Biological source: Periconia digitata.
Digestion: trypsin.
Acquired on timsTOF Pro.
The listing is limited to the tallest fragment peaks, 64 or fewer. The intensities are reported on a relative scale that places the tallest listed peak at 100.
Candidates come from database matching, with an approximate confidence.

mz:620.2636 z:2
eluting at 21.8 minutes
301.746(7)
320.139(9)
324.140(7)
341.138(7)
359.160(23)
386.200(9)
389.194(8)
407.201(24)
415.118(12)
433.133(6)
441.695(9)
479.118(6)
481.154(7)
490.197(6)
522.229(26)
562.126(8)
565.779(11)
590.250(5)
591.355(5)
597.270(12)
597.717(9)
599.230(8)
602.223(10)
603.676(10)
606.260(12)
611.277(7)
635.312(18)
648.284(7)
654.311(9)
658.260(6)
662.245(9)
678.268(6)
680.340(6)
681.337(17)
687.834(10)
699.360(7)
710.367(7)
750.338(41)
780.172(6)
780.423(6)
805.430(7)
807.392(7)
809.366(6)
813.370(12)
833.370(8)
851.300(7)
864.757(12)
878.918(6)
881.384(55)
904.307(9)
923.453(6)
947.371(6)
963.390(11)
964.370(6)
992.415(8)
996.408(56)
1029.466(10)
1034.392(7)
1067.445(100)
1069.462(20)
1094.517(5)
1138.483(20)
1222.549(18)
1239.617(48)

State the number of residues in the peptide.
The peptide is 11 residues long.

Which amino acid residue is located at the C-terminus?
It is arginine (R).

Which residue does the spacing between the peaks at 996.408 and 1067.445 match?
The gap equals 71.037 and corresponds to alanine (A), which has a residue mass of 71.037.

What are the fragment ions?
b4	359.16
y3-H2O	389.19
y3	407.20
b5	490.20
y4	522.23
precursor-H2O^2+	611.28
y5	635.31
y6	750.34
y7	881.38
b9	964.37
y8	996.41
y9	1067.45
y10	1138.48

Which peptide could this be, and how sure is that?
TAADMDIDMTR
Certainty: 99%
Other possibilities: none

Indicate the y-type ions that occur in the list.
y3, y4, y5, y6, y7, y8, y9 and y10.

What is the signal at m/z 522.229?
The ion y4 accounts for m/z 522.229: the last 4 residues (DMTR), charge 1+.

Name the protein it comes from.
Cyclin-dependent kinases regulatory subunit (PDIGIT_LOCUS2164, A0A9W4XEQ1), residues 6 to 16.

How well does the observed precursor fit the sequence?
The computed m/z is 620.2708; the error is therefore -11.7 ppm.